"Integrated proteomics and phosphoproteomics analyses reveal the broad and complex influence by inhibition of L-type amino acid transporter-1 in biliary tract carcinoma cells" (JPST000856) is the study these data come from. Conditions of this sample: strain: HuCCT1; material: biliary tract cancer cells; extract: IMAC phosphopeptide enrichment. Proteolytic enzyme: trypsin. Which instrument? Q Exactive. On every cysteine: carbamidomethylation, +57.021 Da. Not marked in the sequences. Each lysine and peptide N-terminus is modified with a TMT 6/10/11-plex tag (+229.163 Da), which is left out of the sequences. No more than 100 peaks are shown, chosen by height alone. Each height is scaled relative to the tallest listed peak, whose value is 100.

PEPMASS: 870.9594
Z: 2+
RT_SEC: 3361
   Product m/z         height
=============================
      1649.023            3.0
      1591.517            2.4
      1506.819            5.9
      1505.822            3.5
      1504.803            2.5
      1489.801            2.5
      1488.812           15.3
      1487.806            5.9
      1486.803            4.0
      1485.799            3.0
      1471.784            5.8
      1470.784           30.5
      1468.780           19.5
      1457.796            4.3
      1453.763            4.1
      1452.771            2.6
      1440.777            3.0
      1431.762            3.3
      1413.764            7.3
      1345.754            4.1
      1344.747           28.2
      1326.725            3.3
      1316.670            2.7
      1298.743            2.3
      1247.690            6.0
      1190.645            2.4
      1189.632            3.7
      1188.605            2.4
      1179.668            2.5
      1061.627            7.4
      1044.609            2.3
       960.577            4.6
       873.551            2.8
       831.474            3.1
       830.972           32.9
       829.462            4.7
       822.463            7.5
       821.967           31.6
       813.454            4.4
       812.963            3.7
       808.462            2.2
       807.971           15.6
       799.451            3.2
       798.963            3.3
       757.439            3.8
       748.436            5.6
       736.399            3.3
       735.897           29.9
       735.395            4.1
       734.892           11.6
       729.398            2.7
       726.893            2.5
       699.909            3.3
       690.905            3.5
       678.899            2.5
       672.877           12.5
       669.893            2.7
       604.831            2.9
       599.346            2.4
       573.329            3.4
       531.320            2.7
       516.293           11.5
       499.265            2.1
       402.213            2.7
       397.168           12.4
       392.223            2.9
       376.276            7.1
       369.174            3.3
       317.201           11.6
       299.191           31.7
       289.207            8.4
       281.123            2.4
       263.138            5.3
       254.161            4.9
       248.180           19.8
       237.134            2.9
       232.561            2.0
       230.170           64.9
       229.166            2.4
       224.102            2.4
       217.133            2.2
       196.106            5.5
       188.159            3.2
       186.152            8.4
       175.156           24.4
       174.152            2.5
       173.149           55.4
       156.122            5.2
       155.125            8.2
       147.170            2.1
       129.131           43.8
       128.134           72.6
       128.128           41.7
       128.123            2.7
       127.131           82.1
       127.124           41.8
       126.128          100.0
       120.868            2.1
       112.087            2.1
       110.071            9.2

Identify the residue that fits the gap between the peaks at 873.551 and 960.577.
The distance between the peaks is 87.026, which fits the residue mass of serine (S), 87.032.

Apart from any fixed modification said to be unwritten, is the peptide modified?
Yes. Modification list: phosphorylation on S1.

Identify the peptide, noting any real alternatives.
S(ph)PGETSKPRPF
Posterior probability: 0.99
Next best: -

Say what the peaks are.
112.087 imm(R-NH3) | 126.128 tag reporter | 127.124 tag reporter | 127.131 tag reporter | 128.123 tag reporter | 128.128 tag reporter | 128.134 tag reporter | 129.131 tag reporter | 230.170 cleaved tag | 263.138 y2 | 369.174 a1 | 397.168 b1 | 402.213 y3-NH3 | 499.265 y4-NH3 | 516.293 y4 | 531.320 y7++ | 672.877 y10++ | 690.905 b9-H3PO4++ | 821.967 p-H3PO4++ | 822.463 p-H3PO4++ M+1 | 873.551 y5 | 960.577 y6 | 1044.609 y7-NH3 | 1061.627 y7 | 1247.690 y9 | 1326.725 y10-H2O | 1344.747 y10 | 1345.754 y10 M+1

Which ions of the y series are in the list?
y2, y4, y5, y6, y7, y9 and y10.

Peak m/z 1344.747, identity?
You are looking at y10 at m/z 1344.747, which corresponds to the last 10 residues (PGETSKPRPF), charge 1+.

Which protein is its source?
NSFL1 cofactor p47 (NSFL1C, Q9UNZ2), residues 140 to 150.

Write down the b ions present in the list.
b1.